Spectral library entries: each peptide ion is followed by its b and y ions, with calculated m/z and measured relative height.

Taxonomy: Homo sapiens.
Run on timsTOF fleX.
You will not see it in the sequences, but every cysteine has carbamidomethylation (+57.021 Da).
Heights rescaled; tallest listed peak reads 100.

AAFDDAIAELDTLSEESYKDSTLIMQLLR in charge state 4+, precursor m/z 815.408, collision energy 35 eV
401.287:41 y(3)+|443.781:66 y(7)++|529.346:51 y(4)+|591.241:88 b(6)+|659.382:52 y(11)++|660.386:82 y(5)+
704.325:67 b(7)+|773.470:76 y(6)+|775.362:40 b(8)+|784.429:71 y(13)++|848.951:58 y(14)++|886.554:77 y(7)+
904.405:35 b(9)+|913.472:72 y(15)++|956.988:100 y(16)++|1013.530:87 y(17)++|1017.489:14 b(10)+|1064.054:49 y(18)++
1121.567:81 y(19)++|1132.516:11 b(11)+|1136.511:68 b(21)++|1187.034:65 b(22)++|1233.563:60 b(12)+|1242.630:52 y(21)++
1278.149:83 y(22)++

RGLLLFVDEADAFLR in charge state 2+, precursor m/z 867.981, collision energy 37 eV
288.203:100 y(2)+|506.309:64 y(4)+|692.373:66 y(6)+|700.450:95 b(6)+|799.519:90 b(7)+|821.415:100 y(7)+
914.546:97 b(8)+|1043.588:44 b(9)+|1182.579:77 y(10)+|1229.652:44 b(11)+

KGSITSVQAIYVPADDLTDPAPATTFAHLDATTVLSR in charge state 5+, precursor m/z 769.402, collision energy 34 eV
375.235:47 y(3)+|401.227:100 b(8)++|436.745:49 b(9)++|487.287:7 b(5)+|493.287:51 b(10)++|556.807:40 y(10)++
574.320:26 b(6)+|574.819:72 b(11)++|575.351:43 y(5)+|624.353:62 b(12)++|673.388:45 b(7)+|716.383:74 y(13)++
747.436:35 y(7)+|766.907:61 y(14)++|801.446:22 b(8)+|802.426:38 y(15)++|850.952:44 y(16)++|862.463:40 y(8)+
872.484:25 b(9)+|930.491:49 b(18)++|934.997:49 y(18)++|975.547:28 y(9)+|985.568:16 b(10)+|992.510:39 y(19)++
1043.034:32 y(20)++|1072.050:58 b(21)++|1099.576:38 y(21)++|1112.606:15 y(10)+|1148.631:34 b(11)+|1157.090:47 y(22)++
1247.699:49 b(12)+|1330.676:27 b(26)++|1584.298:7 b(31)++

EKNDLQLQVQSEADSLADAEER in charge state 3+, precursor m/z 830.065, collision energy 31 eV
433.204:69 y(3)+|600.299:73 b(5)+|603.268:60 y(11)++|619.268:64 y(5)+|642.333:46 b(11)++|646.784:51 y(12)++
690.305:48 y(6)+|706.854:70 b(12)++|710.813:45 y(13)++|728.357:81 b(6)+|760.347:27 y(14)++|799.886:63 b(14)++
803.389:100 y(7)+|841.441:52 b(7)+|843.402:73 b(15)++|880.919:70 y(16)++|890.421:57 y(8)+|899.945:44 b(16)++
935.463:72 b(17)++|944.948:47 y(17)++|969.500:11 b(8)+|992.977:27 b(18)++|1005.448:22 y(9)+|1028.495:51 b(19)++
1068.568:40 b(9)+|1076.485:38 y(10)+

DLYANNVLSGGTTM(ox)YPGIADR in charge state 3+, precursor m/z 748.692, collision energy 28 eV
314.674:47 y(6)++|361.183:36 y(3)+|392.182:53 b(3)+|463.219:61 b(4)+|531.289:40 y(5)+|570.771:60 y(10)++
577.262:7 b(5)+|599.282:23 y(11)++|627.793:45 y(12)++|628.341:57 y(6)+|671.309:62 y(13)++|691.305:19 b(6)+
727.851:48 y(14)++|790.373:21 b(7)+|791.405:30 y(7)+|834.406:34 y(16)++|891.428:100 y(17)++|903.457:18 b(8)+
926.947:27 y(18)++|938.440:17 y(8)+|990.489:41 b(9)+|1008.478:42 y(19)++|1104.532:33 b(11)+|1197.557:16 y(11)+

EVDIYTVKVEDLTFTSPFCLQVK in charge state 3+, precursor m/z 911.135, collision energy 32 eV
344.145:28 b(3)+|374.240:26 y(3)+|446.241:50 y(7)++|457.229:22 b(4)+|487.324:32 y(4)+|489.758:48 y(8)++
540.281:56 y(9)++|613.816:46 y(10)++|620.293:26 b(5)+|646.324:32 b(11)++|647.354:39 y(5)+|664.339:21 y(11)++
720.881:32 y(12)++|721.340:18 b(6)+|753.390:18 b(13)++|794.423:6 y(6)+|820.409:24 b(7)+|877.448:69 b(15)++
891.476:100 y(7)+|892.450:28 y(15)++|920.964:32 b(16)++|948.504:24 b(8)+|956.498:16 y(16)++|978.508:63 y(8)+
1056.556:25 y(18)++|1079.555:18 y(9)+|1123.040:5 b(19)++|1138.088:23 y(19)++|1176.615:17 b(10)+|1179.582:46 b(20)++
1194.630:12 y(20)++|1226.624:10 y(10)+|1243.612:27 b(21)++|1252.143:17 y(21)++|1291.642:23 b(11)+|1293.146:24 b(22)++
1327.672:35 y(11)+|1440.755:24 y(12)+

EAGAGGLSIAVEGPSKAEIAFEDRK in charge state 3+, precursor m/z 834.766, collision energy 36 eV
386.167:31 b(5)+|443.188:31 b(6)+|556.273:29 b(7)+|643.305:18 b(8)+|765.389:32 y(6)+|788.902:46 y(14)++
838.436:31 y(15)++|873.955:46 y(16)++|926.494:29 b(11)+|930.497:27 y(17)++|974.013:60 y(18)++|1059.066:6 y(20)++
1078.553:15 y(9)+|1087.576:45 y(21)++|1151.605:100 y(23)++

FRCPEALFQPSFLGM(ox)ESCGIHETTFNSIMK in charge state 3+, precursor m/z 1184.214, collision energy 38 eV
239.638:15 y(4)++|797.398:16 b(13)++|874.424:61 b(7)+|1149.551:100 b(9)+|1201.545:46 y(21)++|1207.578:20 y(10)+
1624.746:56 y(14)+